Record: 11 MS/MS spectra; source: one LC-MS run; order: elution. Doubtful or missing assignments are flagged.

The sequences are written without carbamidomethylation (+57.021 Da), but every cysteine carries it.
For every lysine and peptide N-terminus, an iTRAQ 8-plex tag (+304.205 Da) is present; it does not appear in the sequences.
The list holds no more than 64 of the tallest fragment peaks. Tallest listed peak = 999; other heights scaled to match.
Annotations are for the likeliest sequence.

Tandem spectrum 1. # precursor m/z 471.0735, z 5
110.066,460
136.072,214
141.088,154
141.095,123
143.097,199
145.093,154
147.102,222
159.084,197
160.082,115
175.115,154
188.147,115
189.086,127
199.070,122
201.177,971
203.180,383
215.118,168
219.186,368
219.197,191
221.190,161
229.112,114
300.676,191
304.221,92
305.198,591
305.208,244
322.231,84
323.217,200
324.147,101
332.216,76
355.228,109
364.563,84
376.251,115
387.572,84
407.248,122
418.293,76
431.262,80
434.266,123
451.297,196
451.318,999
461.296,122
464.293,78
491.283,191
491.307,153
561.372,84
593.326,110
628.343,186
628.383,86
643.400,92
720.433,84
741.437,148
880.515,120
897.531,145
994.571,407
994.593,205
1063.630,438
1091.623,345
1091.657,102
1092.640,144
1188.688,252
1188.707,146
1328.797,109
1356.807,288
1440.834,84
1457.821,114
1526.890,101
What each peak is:
* 451.32 = y(1)+
* 1356.81 = b(9)+
* 1188.69 = b(7)+
* 994.59 = b(5)+
* 491.28 = b(1)+
* 628.34 = b(2)+
* 741.44 = b(3)+
* 897.53 = b(4)+
* 407.25 = internal-HIR
* 880.52 = b(4)-NH3+
* 1457.82 = b(10)+
* 1091.66 = b(6)+
* 464.29 = internal-IRPP
Rank 1: WHIRPPPPATSENIK, probability 99%
PTMs: only the fixed ones; Matched intensity: 23%; Backbone bonds with an ion: 10 of 14; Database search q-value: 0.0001

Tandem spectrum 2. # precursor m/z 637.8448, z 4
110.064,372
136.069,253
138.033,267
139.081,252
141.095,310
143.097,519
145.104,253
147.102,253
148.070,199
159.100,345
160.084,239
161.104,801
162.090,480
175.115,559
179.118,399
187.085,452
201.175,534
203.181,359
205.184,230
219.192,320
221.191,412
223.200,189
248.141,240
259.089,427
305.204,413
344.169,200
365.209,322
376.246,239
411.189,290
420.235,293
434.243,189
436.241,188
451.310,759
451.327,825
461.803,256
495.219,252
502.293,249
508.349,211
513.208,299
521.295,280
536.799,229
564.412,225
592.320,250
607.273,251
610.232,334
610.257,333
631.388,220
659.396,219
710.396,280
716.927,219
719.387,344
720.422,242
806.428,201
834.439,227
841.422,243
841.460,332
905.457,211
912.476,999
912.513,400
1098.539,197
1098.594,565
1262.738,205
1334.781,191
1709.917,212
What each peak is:
* 451.31 = y(1)+
* 1098.59 = b(8)-NH3+
* 420.24 = b(1)+
* 521.30 = b(2)+
* 592.32 = b(3)+
* 834.44 = b(5)+
* 564.41 = y(2)+
* 905.46 = b(6)+
* 806.43 = a(5)+
Rank 1: DTAQNAPLPPDGQDPYIK, probability 90%
PTMs: only the fixed ones; Matched intensity: 14%; Backbone bonds with an ion: 7 of 17; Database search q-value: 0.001

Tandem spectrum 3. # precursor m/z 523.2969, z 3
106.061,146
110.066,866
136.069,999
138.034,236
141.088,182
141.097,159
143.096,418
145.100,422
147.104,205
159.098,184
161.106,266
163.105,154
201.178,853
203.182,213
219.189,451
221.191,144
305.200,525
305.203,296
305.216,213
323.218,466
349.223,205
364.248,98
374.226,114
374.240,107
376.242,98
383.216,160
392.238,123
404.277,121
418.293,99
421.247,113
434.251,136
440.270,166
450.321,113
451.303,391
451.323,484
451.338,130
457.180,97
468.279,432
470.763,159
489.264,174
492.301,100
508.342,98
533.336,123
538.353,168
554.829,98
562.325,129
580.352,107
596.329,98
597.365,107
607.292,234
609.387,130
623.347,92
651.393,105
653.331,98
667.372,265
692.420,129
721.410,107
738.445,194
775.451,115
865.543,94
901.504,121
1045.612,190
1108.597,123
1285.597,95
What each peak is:
* 305.20 = y(5)++
* 468.28 = b(1)+
* 667.37 = b(3)+
* 305.22 = intact tag
* 738.45 = y(6)+
* 383.22 = y(3)+
* 609.39 = y(5)+
* 901.50 = y(7)+
* 721.41 = y(6)-NH3+
* 596.33 = b(2)+
* 653.33 = b(8)-NH3++
Rank 1: YQAYELIHAR, probability 90%
PTMs: only the fixed ones; Matched intensity: 17%; Backbone bonds with an ion: 6 of 9; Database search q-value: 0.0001

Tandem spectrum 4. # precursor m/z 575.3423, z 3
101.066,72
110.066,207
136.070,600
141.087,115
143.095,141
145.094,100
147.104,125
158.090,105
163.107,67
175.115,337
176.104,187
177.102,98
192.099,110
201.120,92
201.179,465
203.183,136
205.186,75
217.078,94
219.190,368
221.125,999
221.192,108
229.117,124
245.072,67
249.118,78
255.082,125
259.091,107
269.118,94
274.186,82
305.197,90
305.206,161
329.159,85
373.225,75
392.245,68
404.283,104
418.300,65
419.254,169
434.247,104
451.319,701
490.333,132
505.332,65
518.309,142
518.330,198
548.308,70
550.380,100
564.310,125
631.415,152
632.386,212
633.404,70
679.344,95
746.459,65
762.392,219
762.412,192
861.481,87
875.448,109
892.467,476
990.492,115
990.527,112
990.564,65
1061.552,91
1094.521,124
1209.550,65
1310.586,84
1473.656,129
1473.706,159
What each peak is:
* 451.32 = y(1)+
* 518.33 = b(3)+
* 419.25 = b(2)+
* 631.42 = b(4)+
* 490.33 = a(3)+
* 990.49 = b(7)+
* 550.38 = y(2)+
* 1061.55 = b(8)+
Rank 1: GGVIDEDALVK, probability 99%
PTMs: only the fixed ones; Matched intensity: 16%; Backbone bonds with an ion: 7 of 10; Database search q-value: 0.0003

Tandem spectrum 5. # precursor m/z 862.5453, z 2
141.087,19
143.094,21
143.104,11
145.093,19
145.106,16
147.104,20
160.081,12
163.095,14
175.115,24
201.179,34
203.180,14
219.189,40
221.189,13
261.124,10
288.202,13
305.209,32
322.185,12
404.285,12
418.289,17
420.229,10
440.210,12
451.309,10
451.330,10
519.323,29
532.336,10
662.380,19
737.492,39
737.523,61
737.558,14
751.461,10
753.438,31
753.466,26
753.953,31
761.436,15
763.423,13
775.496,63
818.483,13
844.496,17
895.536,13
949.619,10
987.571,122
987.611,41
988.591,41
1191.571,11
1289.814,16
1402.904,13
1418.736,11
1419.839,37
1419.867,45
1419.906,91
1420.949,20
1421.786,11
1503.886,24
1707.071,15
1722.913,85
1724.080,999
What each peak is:
* 1724.08 = prec+
* 987.57 = y(8)+
* 775.50 = y(6)+
* 737.52 = b(1)+
* 1289.81 = b(6)+
* 1402.90 = b(7)+
* 322.19 = y(2)+
* 949.62 = b(3)+
* 532.34 = b(4)++
Rank 1: KPDNIIIFR, probability 90%
PTMs: only the fixed ones; Matched intensity: 55%; Backbone bonds with an ion: 5 of 8; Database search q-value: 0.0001

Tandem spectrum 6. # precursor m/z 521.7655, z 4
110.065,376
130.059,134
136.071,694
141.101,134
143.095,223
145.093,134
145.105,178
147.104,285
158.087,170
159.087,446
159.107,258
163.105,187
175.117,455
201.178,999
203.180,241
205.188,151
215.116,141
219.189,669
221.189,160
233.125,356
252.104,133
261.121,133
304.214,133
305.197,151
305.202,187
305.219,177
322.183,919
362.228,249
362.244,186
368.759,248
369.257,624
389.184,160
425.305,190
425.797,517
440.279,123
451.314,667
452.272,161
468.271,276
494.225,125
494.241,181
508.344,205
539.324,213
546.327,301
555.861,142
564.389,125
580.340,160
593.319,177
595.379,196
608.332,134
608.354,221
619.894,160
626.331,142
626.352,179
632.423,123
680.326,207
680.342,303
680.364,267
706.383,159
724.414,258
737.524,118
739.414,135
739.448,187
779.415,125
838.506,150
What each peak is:
* 175.12 = y(1)+
* 546.33 = b(3)+
* 362.23 = b(1)+
Rank 1: GPSIWDTFTHNHPDR, probability 45%

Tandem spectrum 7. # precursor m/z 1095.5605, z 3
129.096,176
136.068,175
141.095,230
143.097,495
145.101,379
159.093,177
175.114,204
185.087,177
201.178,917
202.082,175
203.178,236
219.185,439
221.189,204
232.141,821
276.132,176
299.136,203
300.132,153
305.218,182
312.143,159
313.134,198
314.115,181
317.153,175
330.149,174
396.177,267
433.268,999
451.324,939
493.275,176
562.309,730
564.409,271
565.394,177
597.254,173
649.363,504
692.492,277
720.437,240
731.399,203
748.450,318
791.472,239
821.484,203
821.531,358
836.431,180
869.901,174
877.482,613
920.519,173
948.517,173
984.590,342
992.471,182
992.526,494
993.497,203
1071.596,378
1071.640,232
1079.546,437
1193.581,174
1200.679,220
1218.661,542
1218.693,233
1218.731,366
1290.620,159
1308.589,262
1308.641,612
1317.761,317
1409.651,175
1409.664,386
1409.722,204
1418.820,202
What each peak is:
* 433.27 = b(1)+
* 451.32 = y(1)+
* 562.31 = b(2)+
* 1218.66 = y(7)+
* 1071.60 = y(6)+
* 1317.76 = y(8)+
* 564.41 = y(2)+
* 1308.59 = b(9)+
* 1200.68 = y(7)-H2O+
* 731.40 = b(4)-NH3+
* 992.47 = b(6)+
* 1409.65 = b(10)+
* 1193.58 = b(8)+
Rank 1: QESVEDSNDTQNSQTVFSYEQLK, probability 99%
PTMs: only the fixed ones; Matched intensity: 27%; Backbone bonds with an ion: 11 of 22; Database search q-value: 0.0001

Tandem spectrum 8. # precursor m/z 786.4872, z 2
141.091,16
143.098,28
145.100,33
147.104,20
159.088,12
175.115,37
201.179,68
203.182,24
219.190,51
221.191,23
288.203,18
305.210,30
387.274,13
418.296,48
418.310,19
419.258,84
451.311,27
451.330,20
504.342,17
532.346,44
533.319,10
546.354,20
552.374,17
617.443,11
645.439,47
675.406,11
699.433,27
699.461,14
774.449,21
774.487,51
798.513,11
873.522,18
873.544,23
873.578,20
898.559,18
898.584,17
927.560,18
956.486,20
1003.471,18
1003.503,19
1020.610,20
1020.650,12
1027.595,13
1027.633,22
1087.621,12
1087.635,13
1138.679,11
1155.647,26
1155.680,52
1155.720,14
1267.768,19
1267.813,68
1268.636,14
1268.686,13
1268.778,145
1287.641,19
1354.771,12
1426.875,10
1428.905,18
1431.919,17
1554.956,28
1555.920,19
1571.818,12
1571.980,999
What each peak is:
* 1571.98 = prec+
* 419.26 = b(1)+
* 774.49 = b(4)+
* 645.44 = b(3)+
* 532.35 = b(2)+
* 699.43 = y(3)+
* 873.54 = b(5)+
* 451.33 = y(1)+
* 1020.61 = b(6)+
* 927.56 = y(5)+
* 552.37 = y(2)+
* 504.34 = a(2)+
* 617.44 = a(3)+
* 798.51 = y(4)+
Rank 1: NLIEVFTK, probability 90%
PTMs: only the fixed ones; Matched intensity: 53%; Backbone bonds with an ion: 7 of 7; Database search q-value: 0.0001
Likely co-fragmented peptide: LQELNNAVLVR [z=2] - y(3)+ 387.27, b(3)+ 675.41, y(8)+ 898.56, y(9)+ 1027.60, b(7)+ 1087.62

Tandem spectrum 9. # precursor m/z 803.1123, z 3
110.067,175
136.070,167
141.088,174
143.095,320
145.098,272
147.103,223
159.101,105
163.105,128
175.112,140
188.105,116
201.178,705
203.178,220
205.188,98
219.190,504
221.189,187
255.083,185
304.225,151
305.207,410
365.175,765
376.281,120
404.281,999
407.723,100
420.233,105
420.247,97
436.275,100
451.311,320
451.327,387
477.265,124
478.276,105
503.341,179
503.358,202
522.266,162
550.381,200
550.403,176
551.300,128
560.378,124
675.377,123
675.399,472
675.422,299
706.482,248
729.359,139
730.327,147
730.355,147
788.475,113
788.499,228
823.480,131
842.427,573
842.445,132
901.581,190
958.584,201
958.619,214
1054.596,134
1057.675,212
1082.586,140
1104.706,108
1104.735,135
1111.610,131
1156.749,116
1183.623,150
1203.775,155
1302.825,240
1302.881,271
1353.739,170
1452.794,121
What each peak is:
* 365.18 = b(4)++
* 842.43 = b(5)+
* 1183.62 = y(11)+
* 729.36 = b(4)+
* 1054.60 = b(7)+
* 842.45 = b(14)++
* 823.48 = y(7)+
* 1111.61 = b(8)+
* 477.27 = b(2)+
* 1452.79 = y(14)+
* 420.23 = b(1)+
Rank 1: DGHDLLVGLTSGDVYSVSLR, probability 90%
PTMs: only the fixed ones; Matched intensity: 18%; Backbone bonds with an ion: 10 of 19; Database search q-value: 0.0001
Likely co-fragmented peptide: VVGDLIGVVK [z=2] - b(3)+ 560.38, b(4)+ 675.40, y(4)+ 706.48, y(8)+ 1104.71, y(9)+ 1203.78

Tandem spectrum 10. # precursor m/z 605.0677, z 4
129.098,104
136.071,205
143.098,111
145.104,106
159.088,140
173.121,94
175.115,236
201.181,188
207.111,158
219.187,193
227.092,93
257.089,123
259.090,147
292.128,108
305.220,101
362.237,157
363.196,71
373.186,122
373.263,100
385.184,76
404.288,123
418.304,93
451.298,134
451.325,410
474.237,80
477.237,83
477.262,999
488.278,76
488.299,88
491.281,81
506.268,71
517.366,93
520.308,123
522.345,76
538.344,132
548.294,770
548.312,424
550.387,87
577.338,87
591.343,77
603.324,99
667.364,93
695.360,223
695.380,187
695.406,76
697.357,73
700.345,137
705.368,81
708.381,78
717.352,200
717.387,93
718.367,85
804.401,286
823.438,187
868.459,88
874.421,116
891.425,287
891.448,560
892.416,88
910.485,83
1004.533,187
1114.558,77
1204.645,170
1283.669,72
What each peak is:
* 477.26 = b(2)+
* 548.29 = b(3)+
* 891.43 = y(8)+
* 695.36 = b(4)+
* 717.35 = y(6)+
* 823.44 = b(5)+
* 362.24 = b(1)+
* 520.31 = a(3)+
* 292.13 = internal-SFG
* 373.26 = y(3)+
* 1114.56 = b(8)+
* 488.28 = y(4)+
Rank 1: GDAFQSFGVSLLSSNDDVVR, probability 99%
PTMs: only the fixed ones; Matched intensity: 32%; Backbone bonds with an ion: 10 of 19; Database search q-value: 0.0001

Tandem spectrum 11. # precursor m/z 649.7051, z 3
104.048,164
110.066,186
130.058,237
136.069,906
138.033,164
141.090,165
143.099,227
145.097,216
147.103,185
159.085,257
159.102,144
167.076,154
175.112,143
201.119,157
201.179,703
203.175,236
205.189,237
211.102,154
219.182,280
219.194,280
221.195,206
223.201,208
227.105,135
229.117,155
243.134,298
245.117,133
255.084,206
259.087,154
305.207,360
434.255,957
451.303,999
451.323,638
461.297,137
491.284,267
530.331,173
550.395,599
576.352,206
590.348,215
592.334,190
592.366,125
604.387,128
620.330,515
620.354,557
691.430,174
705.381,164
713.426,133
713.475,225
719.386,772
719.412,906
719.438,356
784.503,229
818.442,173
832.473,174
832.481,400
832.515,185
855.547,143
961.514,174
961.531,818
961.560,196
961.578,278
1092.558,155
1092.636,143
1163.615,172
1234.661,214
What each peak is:
* 434.26 = b(1)+
* 719.41 = b(3)+
* 961.53 = b(5)+
* 451.32 = y(1)+
* 550.40 = y(2)+
* 620.33 = b(2)+
* 832.48 = b(4)+
* 784.50 = y(4)+
* 1234.66 = b(8)+
* 592.33 = a(2)+
* 1163.62 = b(7)+
* 1092.56 = b(6)+
* 855.55 = y(5)+
Rank 1: EWVIEMAAYVK, probability 99%
PTMs: only the fixed ones; Matched intensity: 31%; Backbone bonds with an ion: 10 of 10; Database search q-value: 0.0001

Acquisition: The sample is from Arachis hypogaea. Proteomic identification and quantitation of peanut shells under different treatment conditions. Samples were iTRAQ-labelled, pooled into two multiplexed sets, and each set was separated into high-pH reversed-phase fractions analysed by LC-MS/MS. Conditions of this sample: run type: fraction series; material: shell; extract: high-pH reversed-phase peptide fraction; itraq channels: mixed treatment conditions. Digest: trypsin. Measurements were performed with TripleTOF 5600 as the instrument.